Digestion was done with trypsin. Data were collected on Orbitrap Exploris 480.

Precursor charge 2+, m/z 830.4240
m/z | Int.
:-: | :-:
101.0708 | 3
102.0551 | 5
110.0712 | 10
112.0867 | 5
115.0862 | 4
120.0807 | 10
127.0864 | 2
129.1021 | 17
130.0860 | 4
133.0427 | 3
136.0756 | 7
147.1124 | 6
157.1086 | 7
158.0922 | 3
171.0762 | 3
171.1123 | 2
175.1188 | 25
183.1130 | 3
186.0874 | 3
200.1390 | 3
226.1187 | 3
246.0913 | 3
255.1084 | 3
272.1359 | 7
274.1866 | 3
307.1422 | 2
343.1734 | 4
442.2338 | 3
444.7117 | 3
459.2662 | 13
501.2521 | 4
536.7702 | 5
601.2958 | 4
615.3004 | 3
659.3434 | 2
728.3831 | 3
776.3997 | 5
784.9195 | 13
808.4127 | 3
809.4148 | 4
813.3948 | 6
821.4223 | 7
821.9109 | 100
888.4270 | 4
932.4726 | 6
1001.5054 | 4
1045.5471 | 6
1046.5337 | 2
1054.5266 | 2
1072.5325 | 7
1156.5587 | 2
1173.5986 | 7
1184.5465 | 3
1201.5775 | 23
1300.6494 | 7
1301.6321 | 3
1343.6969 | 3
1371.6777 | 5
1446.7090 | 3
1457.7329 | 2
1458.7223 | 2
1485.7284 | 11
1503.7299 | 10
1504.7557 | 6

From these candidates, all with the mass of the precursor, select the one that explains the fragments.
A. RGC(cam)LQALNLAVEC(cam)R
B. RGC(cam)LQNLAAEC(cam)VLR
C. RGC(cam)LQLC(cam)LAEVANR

Pick C, RGC(cam)LQLC(cam)LAEVANR.

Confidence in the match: 0.99
Ions assigned:
ion	m/z
prec-NH3++	821.9109
y1	175.1188
b10	1201.5775
y4	459.2662
b13	1485.7284
y13	1503.7299
prec-H2O++	821.4223
y10	1173.5986
y1-H2O	157.1086
y2-NH3	272.1359
b11	1300.6494
b9	1072.5325
y9	1045.5471
y8	932.4726
b12	1371.6777
immonium R-NH3	112.0867
b9++	536.7702
immonium E	102.0551
b8	1001.5054
b7	888.4270
y3-NH3	343.1734
b10++	601.2958
b8++	501.2521
b7++	444.7117
b10-NH3	1184.5465
b6	728.3831
immonium Q	101.0708
immonium C(cam)	133.0427
y4-NH3	442.2338
y1-NH3	158.0922
y12	1446.7090
AN internal	186.0874
b5	615.3004
VA internal	171.1123
b9-H2O	1054.5266
y6	659.3434
y10-NH3	1156.5587
a13	1457.7329